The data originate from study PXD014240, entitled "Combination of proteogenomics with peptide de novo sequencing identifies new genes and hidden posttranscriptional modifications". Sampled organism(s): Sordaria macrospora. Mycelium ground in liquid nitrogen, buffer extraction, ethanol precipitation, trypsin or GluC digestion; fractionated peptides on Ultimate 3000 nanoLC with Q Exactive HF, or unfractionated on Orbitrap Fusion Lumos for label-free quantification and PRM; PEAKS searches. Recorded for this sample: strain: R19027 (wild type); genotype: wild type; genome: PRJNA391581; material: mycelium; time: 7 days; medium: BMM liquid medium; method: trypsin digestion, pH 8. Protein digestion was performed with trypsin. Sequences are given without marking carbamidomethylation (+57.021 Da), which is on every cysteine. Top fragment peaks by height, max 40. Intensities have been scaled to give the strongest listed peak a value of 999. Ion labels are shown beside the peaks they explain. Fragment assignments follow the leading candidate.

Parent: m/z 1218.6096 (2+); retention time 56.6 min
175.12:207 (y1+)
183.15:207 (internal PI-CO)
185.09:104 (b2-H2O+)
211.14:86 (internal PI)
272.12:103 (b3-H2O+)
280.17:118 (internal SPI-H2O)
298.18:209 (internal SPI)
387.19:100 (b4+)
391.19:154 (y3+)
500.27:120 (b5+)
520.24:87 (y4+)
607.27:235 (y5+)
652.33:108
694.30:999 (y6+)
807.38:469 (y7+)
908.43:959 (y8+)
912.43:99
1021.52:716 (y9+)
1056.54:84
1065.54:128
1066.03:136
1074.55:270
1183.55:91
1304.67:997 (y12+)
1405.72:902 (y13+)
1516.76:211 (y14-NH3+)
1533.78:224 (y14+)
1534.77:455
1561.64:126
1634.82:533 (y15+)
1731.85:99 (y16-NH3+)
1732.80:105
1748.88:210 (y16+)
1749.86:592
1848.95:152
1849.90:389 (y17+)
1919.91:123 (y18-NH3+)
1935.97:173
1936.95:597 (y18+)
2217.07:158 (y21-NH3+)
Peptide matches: {"TTSPISTNTQTSPVLTISSETDR": 0.99}
Monoisotopic mass: 2435.2027 Da
Share of listed intensity explained: 79%
From protein: Glucose-6-phosphate 1-epimerase (SMACR_04833, A0A8S8ZRA4)
Protein positions: 232-254
Protein's organism: Sordaria macrospora
Neutral mass: 2435.205 Da
Residues whose order the peaks leave open: T1-P4, S12-V14, T21-D22